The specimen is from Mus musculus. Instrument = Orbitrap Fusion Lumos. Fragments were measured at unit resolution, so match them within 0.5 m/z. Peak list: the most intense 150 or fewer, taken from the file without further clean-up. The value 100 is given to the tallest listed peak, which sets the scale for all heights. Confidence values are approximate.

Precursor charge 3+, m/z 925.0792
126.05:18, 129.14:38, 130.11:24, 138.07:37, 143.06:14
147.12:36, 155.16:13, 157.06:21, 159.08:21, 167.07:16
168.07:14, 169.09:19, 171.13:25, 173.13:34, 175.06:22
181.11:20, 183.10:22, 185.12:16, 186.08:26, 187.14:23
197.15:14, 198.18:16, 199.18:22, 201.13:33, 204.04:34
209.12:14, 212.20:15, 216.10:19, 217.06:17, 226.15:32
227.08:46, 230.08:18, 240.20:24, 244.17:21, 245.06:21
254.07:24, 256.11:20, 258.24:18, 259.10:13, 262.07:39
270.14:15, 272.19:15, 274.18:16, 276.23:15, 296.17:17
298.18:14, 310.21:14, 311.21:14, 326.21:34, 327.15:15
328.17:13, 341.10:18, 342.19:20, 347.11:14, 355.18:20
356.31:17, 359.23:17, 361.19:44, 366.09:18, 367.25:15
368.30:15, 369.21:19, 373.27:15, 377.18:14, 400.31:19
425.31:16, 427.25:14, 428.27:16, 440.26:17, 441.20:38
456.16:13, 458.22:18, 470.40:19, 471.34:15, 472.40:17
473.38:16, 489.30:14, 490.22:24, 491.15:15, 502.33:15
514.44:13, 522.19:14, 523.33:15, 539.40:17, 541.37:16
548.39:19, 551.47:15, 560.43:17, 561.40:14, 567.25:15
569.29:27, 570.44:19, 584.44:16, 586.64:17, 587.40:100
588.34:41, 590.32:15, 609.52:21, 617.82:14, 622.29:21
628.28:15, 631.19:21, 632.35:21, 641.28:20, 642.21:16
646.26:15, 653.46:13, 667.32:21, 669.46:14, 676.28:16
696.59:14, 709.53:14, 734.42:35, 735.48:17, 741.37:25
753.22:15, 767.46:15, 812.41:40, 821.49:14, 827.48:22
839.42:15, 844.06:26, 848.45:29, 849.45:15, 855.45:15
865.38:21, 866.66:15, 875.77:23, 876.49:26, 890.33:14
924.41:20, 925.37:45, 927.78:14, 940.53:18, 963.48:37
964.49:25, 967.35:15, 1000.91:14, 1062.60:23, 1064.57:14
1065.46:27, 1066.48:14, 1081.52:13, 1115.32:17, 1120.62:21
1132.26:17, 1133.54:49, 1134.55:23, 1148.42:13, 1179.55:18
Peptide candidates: {"ISAEDRS[+79.9663]PENTSSSVAVDNFPEVDK": 0.80, "IS[+79.9663]AEDRSPENTSSSVAVDNFPEVDK": 0.15}
The fragments leave the site open.
Protein match: Coiled-coil domain-containing protein 186 (Ccdc186, Q8C9S4)
Location: 753-777
Neutral mass: 2772.216 Da
Ions assigned for the leading candidate: y1-H2O = 129.14, y1 = 147.12, a2 = 173.13, b2-H2O = 183.10, b2 = 201.13, a3 or y2-H2O = 244.17, y2 = 262.07, b3 = 272.19, y3 = 361.19, y4 = 490.22, y5-H2O = 569.29, y5 = 587.40, y5 iso1 = 588.34, y6 = 734.42, y6 iso1 = 735.48, b7-H3PO4 = 741.37, b7 = 839.42, y7 = 848.45, y7 iso1 = 849.45, y8 = 963.48, y8 iso1 = 964.49, y9 = 1062.60, b9 = 1065.46, b9 iso1 = 1066.48, b10-H3PO4 = 1081.52, y10 = 1133.54, y10 iso1 = 1134.55, b10 = 1179.55